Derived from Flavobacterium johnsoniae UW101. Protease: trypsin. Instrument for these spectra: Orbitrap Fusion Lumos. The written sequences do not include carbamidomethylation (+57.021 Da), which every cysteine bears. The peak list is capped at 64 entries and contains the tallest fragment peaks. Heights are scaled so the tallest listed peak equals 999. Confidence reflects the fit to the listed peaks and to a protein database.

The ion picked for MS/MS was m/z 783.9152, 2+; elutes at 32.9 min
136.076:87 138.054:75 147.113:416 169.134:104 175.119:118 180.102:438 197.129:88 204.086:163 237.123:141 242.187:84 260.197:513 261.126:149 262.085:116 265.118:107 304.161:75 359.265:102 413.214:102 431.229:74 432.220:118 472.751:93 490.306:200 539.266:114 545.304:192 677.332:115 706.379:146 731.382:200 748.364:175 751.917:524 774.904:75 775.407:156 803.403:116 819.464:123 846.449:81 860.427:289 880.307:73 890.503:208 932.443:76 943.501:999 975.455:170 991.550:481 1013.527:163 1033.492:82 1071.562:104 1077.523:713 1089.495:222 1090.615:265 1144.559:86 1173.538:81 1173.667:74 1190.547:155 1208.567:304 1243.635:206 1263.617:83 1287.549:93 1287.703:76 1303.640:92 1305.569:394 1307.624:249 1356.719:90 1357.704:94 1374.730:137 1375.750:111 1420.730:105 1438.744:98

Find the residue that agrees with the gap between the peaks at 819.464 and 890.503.
The distance between the peaks is 71.039, which fits the residue mass of alanine (A), 71.037.

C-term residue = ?
K (lysine).

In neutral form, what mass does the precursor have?
Subtract 1.00728 from the m/z and multiply the result by 2: 1565.816 Da.

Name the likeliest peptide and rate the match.
  KSNM(+15.99)VTALTDMVIK	99%

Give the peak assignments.
m/z 147.113: y1
m/z 260.197: y2
m/z 359.265: y3
m/z 490.306: y4
m/z 706.379: y6
m/z 819.464: y7
m/z 890.503: y8
m/z 991.550: y9
m/z 1090.615: y10
m/z 677.332: b6
m/z 748.364: b7
m/z 431.229: b8^2
m/z 1077.523: b10
m/z 539.266: b10^2
m/z 1208.567: b11
m/z 1307.624: b12
m/z 1420.730: b13
m/z 242.187: y2-H2O
m/z 1287.703: y12-CH4SO
m/z 1374.730: y13-CH4SO
m/z 413.214: b4-CH4SO
m/z 472.751: b9-H2O^2
m/z 1013.527: b10-CH4SO
m/z 1144.559: b11-CH4SO
m/z 1190.547: b11-H2O
m/z 1243.635: b12-CH4SO
m/z 1356.719: b13-CH4SO
m/z 751.917: precursor-CH4SO^2
m/z 774.904: precursor-H2O^2
m/z 775.407: precursor-NH3^2
m/z 262.085: int. NM(+15.99)
Further peaks fit a co-eluting peptide: TYTMQPGGPYPSLR [z=2] - y1 175.119, b2 265.118, y8 846.449, y9 943.501, y10 1071.562, y12 1303.640